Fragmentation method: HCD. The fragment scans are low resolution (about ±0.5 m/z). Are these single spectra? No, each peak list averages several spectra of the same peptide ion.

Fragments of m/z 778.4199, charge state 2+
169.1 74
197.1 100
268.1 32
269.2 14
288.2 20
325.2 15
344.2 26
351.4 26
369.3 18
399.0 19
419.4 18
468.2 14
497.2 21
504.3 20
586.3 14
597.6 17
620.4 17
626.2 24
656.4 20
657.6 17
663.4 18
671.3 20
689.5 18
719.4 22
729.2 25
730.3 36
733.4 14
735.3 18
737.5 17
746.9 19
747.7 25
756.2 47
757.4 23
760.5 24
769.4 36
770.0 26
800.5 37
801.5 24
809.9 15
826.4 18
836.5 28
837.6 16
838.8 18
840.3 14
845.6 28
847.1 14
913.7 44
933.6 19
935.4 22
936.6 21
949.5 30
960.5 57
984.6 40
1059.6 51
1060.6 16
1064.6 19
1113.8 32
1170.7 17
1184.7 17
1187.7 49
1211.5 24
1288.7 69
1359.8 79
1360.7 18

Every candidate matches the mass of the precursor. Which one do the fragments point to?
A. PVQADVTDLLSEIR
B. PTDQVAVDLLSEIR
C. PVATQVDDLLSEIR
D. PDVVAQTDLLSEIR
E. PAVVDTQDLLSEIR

PVATQVDDLLSEIR, candidate C. Count of matched b and y ions: 8 for A, 5 for B, 14 for C, 5 for D and 8 for E.

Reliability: 0.99
Marked peaks: 169.1 a2+; 197.1 b2+; 268.1 b3+; 288.2 y2+; 351.4 b4-H2O+; 369.3 b4+; 497.2 b5+; 504.3 y4+; 730.3 y6+; 769.4 parent-H2O++; 826.4 b8+; 845.6 y7+; 960.5 y8+; 1059.6 y9+; 1060.6 y9+ M+1; 1170.7 y10-NH3+; 1187.7 y10+; 1288.7 y11+; 1359.8 y12+; 1360.7 y12+ M+1